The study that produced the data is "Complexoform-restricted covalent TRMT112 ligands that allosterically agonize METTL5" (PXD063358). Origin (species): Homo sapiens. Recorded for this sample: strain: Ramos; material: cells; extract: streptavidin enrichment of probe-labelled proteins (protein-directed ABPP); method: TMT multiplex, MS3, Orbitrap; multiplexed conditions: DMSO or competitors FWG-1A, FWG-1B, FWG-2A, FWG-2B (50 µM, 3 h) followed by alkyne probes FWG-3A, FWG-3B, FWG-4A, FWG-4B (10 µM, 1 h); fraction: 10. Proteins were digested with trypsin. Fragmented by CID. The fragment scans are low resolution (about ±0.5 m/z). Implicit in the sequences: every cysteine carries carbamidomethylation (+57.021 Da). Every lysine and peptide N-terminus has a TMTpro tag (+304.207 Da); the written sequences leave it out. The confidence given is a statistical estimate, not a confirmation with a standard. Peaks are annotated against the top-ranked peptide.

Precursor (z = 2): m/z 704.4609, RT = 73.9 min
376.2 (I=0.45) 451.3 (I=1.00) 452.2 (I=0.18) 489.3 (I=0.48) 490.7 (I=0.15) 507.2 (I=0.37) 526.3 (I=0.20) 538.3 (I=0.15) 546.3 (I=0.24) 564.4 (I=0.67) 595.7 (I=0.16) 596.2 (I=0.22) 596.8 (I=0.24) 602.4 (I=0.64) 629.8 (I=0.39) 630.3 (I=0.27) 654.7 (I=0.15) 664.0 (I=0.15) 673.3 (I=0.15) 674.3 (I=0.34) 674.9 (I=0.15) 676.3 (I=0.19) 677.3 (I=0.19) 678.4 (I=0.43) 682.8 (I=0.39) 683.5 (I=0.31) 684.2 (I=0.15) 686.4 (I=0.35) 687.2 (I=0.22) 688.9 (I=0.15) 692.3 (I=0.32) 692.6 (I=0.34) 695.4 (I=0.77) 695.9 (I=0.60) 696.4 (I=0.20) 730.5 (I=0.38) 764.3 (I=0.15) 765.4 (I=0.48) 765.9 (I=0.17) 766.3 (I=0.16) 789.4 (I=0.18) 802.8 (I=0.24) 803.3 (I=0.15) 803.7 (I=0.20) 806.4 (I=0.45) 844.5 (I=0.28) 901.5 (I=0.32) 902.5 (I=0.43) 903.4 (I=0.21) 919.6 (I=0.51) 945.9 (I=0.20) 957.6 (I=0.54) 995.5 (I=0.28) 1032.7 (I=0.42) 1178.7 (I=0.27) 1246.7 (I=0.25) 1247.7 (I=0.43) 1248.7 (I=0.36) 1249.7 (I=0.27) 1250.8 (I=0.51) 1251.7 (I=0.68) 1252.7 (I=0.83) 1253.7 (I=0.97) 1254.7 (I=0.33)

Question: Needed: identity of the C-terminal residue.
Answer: Lysine, symbol K.

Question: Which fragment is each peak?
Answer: 376.2 -> b1, 451.3 -> y1, 452.2 -> y1 13C, 489.3 -> b2, 546.3 -> y2-H2O, 564.4 -> y2, 602.4 -> b3, 678.4 -> y3, 695.4 -> p-H2O(2+), 730.5 -> b4, 806.4 -> y4, 844.5 -> b5, 919.6 -> y5, 957.6 -> b6, 1032.7 -> y6

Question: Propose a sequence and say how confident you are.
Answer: ALLQNLK
Probability: 99%

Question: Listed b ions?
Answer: b1, b2, b3, b4, b5 and b6.